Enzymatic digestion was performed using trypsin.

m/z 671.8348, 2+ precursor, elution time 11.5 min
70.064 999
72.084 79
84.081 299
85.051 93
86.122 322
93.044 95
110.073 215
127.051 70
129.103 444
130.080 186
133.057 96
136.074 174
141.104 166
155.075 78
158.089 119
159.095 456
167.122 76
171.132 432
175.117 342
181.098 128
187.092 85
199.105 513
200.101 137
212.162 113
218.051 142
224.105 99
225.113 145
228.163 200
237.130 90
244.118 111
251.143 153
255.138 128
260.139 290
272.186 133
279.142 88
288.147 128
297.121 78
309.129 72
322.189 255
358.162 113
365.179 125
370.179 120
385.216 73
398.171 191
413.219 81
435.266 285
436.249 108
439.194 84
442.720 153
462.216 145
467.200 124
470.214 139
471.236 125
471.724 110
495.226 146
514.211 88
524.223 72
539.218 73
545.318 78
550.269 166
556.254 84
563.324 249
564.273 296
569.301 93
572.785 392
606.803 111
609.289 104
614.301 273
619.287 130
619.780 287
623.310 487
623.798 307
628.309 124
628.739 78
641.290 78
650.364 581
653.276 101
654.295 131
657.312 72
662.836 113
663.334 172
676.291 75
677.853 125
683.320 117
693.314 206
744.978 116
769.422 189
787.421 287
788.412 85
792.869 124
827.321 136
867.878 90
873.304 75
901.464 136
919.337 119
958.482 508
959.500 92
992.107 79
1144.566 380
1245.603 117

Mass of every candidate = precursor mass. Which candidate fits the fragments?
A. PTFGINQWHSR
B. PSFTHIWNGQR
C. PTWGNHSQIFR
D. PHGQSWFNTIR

The peptide is PTWGNHSQIFR (C).

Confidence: 99%
Fragment ions: 70.064 P immonium | 110.073 H immonium | 158.089 y1-NH3 | 175.117 y1 | 181.098 b2-H2O | 199.105 b2 | 309.129 int(GNH) | 322.189 y2 | 385.216 y6-H2O++ | 435.266 y3 | 442.720 y7-NH3++ | 467.200 int(NHSQ) | 471.236 y8-NH3++ | 539.218 b5-NH3 | 545.318 y4-H2O | 556.254 b5 | 563.324 y4 | 564.273 y9-NH3++ | 572.785 y9++ | 614.301 y10-H2O++ | 623.310 y10++ | 650.364 y5 | 662.836 precursor-H2O++ | 663.334 precursor-NH3++ | 676.291 b6-NH3 | 693.314 b6 | 769.422 y6-H2O | 787.421 y6 | 788.412 y6 13C | 901.464 y7 | 958.482 y8 | 959.500 y8 13C | 1144.566 y9 | 1245.603 y10